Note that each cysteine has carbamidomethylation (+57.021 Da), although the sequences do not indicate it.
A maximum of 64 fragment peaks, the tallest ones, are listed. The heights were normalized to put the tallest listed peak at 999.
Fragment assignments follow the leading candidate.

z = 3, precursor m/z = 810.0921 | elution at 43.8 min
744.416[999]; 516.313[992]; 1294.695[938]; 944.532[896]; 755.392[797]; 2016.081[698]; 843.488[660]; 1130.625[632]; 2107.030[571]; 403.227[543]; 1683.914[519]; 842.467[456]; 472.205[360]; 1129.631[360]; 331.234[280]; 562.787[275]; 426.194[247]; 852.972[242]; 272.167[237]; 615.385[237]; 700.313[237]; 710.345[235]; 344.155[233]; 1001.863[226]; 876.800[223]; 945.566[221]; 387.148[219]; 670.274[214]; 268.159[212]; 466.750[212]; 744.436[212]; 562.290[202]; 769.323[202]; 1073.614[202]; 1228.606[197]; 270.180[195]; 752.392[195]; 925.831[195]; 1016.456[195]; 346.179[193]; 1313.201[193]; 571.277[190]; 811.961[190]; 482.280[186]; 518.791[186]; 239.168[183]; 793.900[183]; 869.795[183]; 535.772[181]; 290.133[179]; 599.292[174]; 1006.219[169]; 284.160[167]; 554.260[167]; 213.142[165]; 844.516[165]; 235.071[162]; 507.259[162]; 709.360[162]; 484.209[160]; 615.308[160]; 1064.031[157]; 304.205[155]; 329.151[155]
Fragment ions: 403.227 (y3); 516.313 (y4); 615.385 (y5); 744.416 (y6); 843.488 (y7); 944.532 (y8); 1129.631 (y10); 755.392 (b8); 1228.606 (b13); 1064.031 (y21-H2O^2); 344.155 (internal-SAGQ)
Call: AIVVDGAEVESASAGQTVEVLLDR (confidence 0.90)
Modifications: none
Calculated mass: 2427.2493 Da
Error: +2.1 ppm
Explained intensity: 31%
Cleavages seen: 9 of 23
Protein match: Alanine--tRNA ligase (alaS, Q9A5C1)
Position in protein: 471-494
Protein's organism: Caulobacter vibrioides
Neutral mass: 2427.254 Da
Stretches of unproven order: A1-E8, V9-S13, G15-Q16, L22-R24

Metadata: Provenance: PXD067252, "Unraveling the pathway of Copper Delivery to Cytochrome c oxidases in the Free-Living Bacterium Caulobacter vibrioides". The sample under study is from Caulobacter vibrioides NA1000. The protease here was trypsin. Acquisition was done on timsTOF Pro.